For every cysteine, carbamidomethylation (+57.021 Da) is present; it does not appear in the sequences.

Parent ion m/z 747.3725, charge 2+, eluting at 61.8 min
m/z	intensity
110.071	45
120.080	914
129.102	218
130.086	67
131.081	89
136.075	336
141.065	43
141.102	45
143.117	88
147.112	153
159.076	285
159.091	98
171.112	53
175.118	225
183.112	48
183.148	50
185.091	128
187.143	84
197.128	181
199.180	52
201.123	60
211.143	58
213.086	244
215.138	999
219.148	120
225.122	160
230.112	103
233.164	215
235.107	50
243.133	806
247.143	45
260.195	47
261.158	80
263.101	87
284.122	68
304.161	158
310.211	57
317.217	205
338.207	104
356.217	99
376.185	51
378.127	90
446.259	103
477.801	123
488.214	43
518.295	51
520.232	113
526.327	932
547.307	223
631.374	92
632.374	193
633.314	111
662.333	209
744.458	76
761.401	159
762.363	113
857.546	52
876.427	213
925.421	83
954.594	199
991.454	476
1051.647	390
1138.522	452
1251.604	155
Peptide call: ELLFDDVDTEGLK
Assignment confidence: confident, 99%
Mods: none | Elemental formula: C66H104N14O25 | Calculated monoisotopic mass: 1492.7297 Da | Matched intensity: 55% | Neutral mass: 1492.730 Da | Stretches of unproven order: E1-L2
Ions assigned:
m/z 120.080: Imm-F
m/z 129.102: y1-H2O
m/z 130.086: y1-NH3
m/z 143.117: internal GL-CO
m/z 147.112: y1
m/z 171.112: internal GL
m/z 215.138: a2
m/z 225.122: b2-H2O
m/z 233.164: internal LF-CO
m/z 235.107: internal FD-CO
m/z 243.133: b2
m/z 260.195: y2
m/z 261.158: internal LF
m/z 263.101: internal FD
m/z 317.217: y3
m/z 338.207: b3-H2O
m/z 356.217: b3
m/z 376.185: internal LFD
m/z 378.127: internal FDD
m/z 446.259: y4
m/z 547.307: y5
m/z 662.333: y6
m/z 761.401: y7
m/z 876.427: y8
m/z 991.454: y9
m/z 1138.522: y10
m/z 1251.604: y11
Likely interfering peptide: SAAPDPPLILTLER, 2+, precursor 746.92. Ions: b2 159.076, y1 175.118, b3 230.112, y2 304.161, y4 518.295, y5 631.374, y6 744.458, y7 857.546, y8 954.594, y9 1051.647

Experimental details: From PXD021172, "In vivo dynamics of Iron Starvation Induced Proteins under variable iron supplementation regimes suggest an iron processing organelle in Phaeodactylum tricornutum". Derived from Phaeodactylum tricornutum. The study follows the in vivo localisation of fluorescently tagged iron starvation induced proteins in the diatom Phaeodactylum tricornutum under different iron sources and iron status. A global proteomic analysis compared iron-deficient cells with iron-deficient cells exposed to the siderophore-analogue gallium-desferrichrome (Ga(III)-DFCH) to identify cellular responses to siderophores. Sample conditions: material: cells. Cleaved with trypsin. Source instrument: Q Exactive Plus.